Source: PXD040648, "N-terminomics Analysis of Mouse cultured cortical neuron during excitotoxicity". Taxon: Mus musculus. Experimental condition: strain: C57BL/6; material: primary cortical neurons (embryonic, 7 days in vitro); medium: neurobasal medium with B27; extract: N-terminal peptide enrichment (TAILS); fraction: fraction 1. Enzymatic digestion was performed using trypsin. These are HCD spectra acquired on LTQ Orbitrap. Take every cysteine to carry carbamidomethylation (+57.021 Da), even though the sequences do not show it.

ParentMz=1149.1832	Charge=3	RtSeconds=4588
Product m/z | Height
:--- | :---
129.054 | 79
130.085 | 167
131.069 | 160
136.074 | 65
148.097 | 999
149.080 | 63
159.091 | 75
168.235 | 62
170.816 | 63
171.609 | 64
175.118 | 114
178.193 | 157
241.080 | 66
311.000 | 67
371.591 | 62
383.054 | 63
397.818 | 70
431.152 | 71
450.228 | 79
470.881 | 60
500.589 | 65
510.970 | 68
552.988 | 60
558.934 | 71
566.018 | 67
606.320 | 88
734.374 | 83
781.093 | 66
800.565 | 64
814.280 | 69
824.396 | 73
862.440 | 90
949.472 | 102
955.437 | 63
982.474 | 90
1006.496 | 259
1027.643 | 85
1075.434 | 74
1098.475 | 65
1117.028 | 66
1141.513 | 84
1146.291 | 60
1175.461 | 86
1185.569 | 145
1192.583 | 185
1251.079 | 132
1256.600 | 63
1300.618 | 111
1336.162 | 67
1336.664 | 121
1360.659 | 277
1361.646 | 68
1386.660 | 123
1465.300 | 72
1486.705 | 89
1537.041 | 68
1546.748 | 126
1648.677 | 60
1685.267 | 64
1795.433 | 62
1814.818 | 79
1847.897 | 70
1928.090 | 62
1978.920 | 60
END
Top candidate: GDGEDEATAVMGARPAQQDGEPAWGSGAGAGVTSSR (0.90)
Mods: none; Chemical formula: C139H217N45O56S; Intensity explained: 34%; Order not fixed by the main ion series: G1-D5, E6-A7, G12-D19, G20-E21, P22-A23, G27-A28, G29-A30, G31-V32, T33-S35
Peaks accounted for:
- 159.091: immonium W
- 175.118: y1
- 450.228: y4
- 606.320: y6
- 734.374: y8
- 862.440: y10
- 949.472: y11
- 1006.496: y12
- 1185.569: y25^2
- 1192.583: y13
- 1251.079: y26^2
- 1300.618: y27^2
- 1336.162: y28^2
- 1336.664: y28^2 13C
- 1360.659: y15
- 1386.660: y29^2
- 1486.705: y31^2
- 1546.748: y17